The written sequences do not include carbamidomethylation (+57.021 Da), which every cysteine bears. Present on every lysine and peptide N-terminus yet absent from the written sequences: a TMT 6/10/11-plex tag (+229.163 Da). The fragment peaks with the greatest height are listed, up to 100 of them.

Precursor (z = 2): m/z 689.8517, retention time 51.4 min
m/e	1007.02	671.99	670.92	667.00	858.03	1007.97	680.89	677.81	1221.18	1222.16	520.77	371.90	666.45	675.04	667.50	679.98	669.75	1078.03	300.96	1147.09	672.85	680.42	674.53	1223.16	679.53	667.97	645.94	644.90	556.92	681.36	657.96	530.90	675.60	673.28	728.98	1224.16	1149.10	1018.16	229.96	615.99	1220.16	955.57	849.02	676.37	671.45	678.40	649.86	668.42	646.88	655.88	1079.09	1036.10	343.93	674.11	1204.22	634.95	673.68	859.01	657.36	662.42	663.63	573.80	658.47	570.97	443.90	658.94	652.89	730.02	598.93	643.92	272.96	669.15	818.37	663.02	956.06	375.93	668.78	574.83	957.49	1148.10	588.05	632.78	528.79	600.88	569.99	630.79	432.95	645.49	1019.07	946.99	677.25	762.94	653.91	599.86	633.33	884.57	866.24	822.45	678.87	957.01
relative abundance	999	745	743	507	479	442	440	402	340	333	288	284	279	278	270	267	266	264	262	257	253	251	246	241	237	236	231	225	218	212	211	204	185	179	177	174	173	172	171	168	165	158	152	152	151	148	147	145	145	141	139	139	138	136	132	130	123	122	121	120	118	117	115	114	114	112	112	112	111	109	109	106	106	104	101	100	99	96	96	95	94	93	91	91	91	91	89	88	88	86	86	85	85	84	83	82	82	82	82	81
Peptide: AAPFLECQ[Deamidated]GR (fairly high, 95%)
Modifications: deamidation on Q8
Chemical formula: C57[13C]4H96N15[15N]O18S
Precursor mass error: -1.8 ppm
Intensity explained: 28%
Bonds covered: 8 of 9
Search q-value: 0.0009
Species: Homo sapiens
Assignments: y_8 at 1007.02; b_6 at 858.03; y_8 13C at 1007.97; parent-H2O++ at 680.89; y_4 at 520.77; b_2 at 371.90; y_9 at 1078.03; b_1 at 300.96; b_8 at 1147.09; b_5 at 728.98; b_7 at 1018.16; b_4 at 615.99; y_5 at 649.86; y_9 13C at 1079.09; a_2 at 343.93; b_9 at 1204.22; b_6 13C at 859.01; a_1 at 272.96; b_8 13C at 1148.10; a_4 at 588.05; b_7 13C at 1019.07; y_6 at 762.94

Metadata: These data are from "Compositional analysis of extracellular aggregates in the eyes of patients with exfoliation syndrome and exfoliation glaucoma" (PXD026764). This one is from Homo sapiens. Recorded for this sample: material: lens capsule; fraction: 17% acetonitrile elution step. The digestion used trypsin. Spectra were acquired by CID fragmentation; the instrument was Orbitrap Fusion. The fragment scans are low resolution (about ±0.5 m/z).